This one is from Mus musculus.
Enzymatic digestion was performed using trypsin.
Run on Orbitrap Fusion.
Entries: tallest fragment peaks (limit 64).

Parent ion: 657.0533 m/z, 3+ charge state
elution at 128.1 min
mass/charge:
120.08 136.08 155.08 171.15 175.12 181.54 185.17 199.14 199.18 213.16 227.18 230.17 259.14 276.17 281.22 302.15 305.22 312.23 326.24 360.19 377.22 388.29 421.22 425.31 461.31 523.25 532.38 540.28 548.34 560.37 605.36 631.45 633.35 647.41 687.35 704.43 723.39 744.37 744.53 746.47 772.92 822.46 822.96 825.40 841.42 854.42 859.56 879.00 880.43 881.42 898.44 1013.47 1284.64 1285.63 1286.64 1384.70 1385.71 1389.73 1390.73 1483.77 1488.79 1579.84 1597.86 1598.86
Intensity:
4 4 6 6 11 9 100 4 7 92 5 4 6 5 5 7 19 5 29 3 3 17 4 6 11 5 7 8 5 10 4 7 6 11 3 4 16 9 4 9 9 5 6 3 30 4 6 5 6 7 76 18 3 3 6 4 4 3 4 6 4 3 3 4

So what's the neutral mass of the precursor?
From (m/z − 1.00728) × 3 we get 1968.138 Da.

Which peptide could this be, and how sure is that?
{"VIIVVK[+304.2071]DGPGFYTTR": "99%"}

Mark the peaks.
185.17 = a2, 213.16 = b2, 898.44 = y8, 841.42 = y7, 326.24 = b3, 305.22 = cleaved tag, 1013.47 = y9, 723.39 = y10^2+, 647.41 = internal-VK[+304.2071]D, 175.12 = y1, 772.92 = y11^2+, 744.37 = y6, 746.47 = internal-VVK[+304.2071]D, 540.28 = y4, 631.45 = internal-VVK[+304.2071], 881.42 = y8-NH3, 199.18 = internal-II-CO, 532.38 = internal-VK[+304.2071], 302.15 = internal-PGF, 822.96 = y12^2+ iso1, 155.08 = internal-GP, 171.15 = internal-VV-CO, 259.14 = y2-NH3, 425.31 = b4, 880.43 = y8-H2O, 879.00 = y13^2+, 227.18 = internal-II, 523.25 = y4-NH3, 822.46 = y12^2+, 276.17 = y2, 548.34 = internal-K[+304.2071]D, 312.23 = internal-IVV, 136.08 = immonium Y, 605.36 = internal-K[+304.2071]DG, 704.43 = internal-VK[+304.2071]DG, 120.08 = immonium F, 421.22 = y7^2+, 744.53 = internal-IVVK[+304.2071], 199.14 = internal-VV, 687.35 = y5, 377.22 = y3, 360.19 = y3-NH3

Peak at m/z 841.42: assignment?
m/z 841.42 is y7: the last 7 residues (PGFYTTR), charge 1+.

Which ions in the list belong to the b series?
b2, b3 and b4.